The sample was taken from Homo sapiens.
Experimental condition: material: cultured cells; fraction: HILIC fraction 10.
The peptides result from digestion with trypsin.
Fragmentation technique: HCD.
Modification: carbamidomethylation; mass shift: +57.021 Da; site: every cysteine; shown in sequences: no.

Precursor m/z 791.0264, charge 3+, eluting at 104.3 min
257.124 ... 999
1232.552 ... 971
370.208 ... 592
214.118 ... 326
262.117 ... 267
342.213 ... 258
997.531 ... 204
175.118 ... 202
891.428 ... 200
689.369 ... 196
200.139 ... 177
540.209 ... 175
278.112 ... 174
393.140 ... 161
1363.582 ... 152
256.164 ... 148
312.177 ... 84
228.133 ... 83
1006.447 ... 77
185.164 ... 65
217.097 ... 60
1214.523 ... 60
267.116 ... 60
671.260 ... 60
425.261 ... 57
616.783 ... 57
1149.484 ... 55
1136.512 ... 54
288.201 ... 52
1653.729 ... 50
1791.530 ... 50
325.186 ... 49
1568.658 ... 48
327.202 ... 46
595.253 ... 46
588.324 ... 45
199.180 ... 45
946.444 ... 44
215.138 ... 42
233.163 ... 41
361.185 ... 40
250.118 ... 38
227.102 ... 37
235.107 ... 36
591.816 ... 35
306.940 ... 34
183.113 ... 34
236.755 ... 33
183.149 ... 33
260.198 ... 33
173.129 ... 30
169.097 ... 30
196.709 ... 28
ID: [Carbamyl]-VNIVFNYDMPEDSDTYLHR
Confidence in the match: confident
Precursor mass error: -0.5 ppm
Matched intensity: 73%
Cleavages seen: 11 of 18
Species: Homo sapiens
Precursor neutral mass: 2370.057 Da
Stretches of unproven order: V1-N2, V4-D8, P10-E11, S13-D14
Fragment matches:
257.124 ... 999 = b2
1232.552 ... 971 = y10
370.208 ... 592 = b3
214.118 ... 326 = n/a
262.117 ... 267 = FN internal
342.213 ... 258 = a3
997.531 ... 204 = n/a
175.118 ... 202 = y1
891.428 ... 200 = y7
689.369 ... 196 = y5
200.139 ... 177 = NI-CO internal
540.209 ... 175 = FNYD internal
278.112 ... 174 = NY internal
393.140 ... 161 = NYD internal
1363.582 ... 152 = y11
256.164 ... 148 = n/a
312.177 ... 84 = y2
228.133 ... 83 = NI internal
1006.447 ... 77 = y8
185.164 ... 65 = n/a
217.097 ... 60 = n/a
1214.523 ... 60 = n/a
267.116 ... 60 = n/a
671.260 ... 60 = n/a
425.261 ... 57 = y3
616.783 ... 57 = y10²⁺
1149.484 ... 55 = n/a
1136.512 ... 54 = n/a
288.201 ... 52 = n/a
1653.729 ... 50 = n/a
1791.530 ... 50 = n/a
325.186 ... 49 = n/a
1568.658 ... 48 = n/a
327.202 ... 46 = NIV internal
595.253 ... 46 = n/a
588.324 ... 45 = y4
199.180 ... 45 = n/a
946.444 ... 44 = n/a
215.138 ... 42 = n/a
233.163 ... 41 = n/a
361.185 ... 40 = VFN internal
250.118 ... 38 = NY-CO internal
227.102 ... 37 = PE internal
235.107 ... 36 = n/a
591.816 ... 35 = n/a
306.940 ... 34 = n/a
183.113 ... 34 = n/a
236.755 ... 33 = n/a
183.149 ... 33 = n/a
260.198 ... 33 = n/a
173.129 ... 30 = n/a
169.097 ... 30 = n/a
196.709 ... 28 = n/a